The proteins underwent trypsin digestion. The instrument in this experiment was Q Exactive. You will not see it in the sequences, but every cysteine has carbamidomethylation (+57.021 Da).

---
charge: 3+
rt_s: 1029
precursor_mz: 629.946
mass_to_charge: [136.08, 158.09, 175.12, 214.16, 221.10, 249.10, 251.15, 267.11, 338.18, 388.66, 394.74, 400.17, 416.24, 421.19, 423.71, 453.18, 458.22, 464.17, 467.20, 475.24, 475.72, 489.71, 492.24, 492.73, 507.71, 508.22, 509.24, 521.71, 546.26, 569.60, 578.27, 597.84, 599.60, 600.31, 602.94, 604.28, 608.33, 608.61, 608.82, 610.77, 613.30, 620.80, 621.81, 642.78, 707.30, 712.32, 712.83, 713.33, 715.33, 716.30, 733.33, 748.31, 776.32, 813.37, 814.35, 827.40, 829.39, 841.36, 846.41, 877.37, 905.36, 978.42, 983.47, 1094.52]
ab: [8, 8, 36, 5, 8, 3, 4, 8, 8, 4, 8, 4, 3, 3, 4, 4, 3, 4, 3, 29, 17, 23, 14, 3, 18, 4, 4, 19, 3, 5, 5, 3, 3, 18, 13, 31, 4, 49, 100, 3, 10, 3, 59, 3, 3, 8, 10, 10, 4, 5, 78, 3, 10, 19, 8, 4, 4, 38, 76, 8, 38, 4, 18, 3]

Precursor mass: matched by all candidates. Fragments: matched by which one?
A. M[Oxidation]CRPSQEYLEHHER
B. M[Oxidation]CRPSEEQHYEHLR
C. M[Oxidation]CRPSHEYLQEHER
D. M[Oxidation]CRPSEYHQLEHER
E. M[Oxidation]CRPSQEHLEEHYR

E. In terms of matched b and y ions, the counts are 11 for A, 4 for B, 4 for C, 4 for D and 19 for E.

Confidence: 0.99
Fragment assignments: 733.33 [y5+] | 846.41 [y6+] | 608.61 [prec-CH4SO+++] | 841.36 [b7-CH4SO+] | 905.36 [b7+] | 175.12 [y1+] | 604.28 [y4+] | 475.24 [y3+] | 521.71 [b8++] | 983.47 [y7+] | 492.24 [y7++] | 713.33 [y11++ M+1] | 712.83 [y11++] | 776.32 [b6+] | 338.18 [y2+] | 712.32 [b6-CH4SO+] | 267.11 [int. EH] | 877.37 [a7+] | 136.08 [imm(Y)] | 158.09 [y1-NH3+] | 716.30 [y5-NH3+] | 509.24 [int. EHLE] | 978.42 [b8-CH4SO+] | 400.17 [b3-CH4SO+] | 423.71 [y6++] | 715.33 [y5-H2O+] | 464.17 [b3+] | 829.39 [y6-NH3+] | 251.15 [int. HL] | 453.18 [b7++] | 388.66 [b6++] | 620.80 [y9++] | 458.22 [y3-NH3+] | 707.30 [b11++] | 642.78 [b10++] | 249.10 [int. EH-H2O]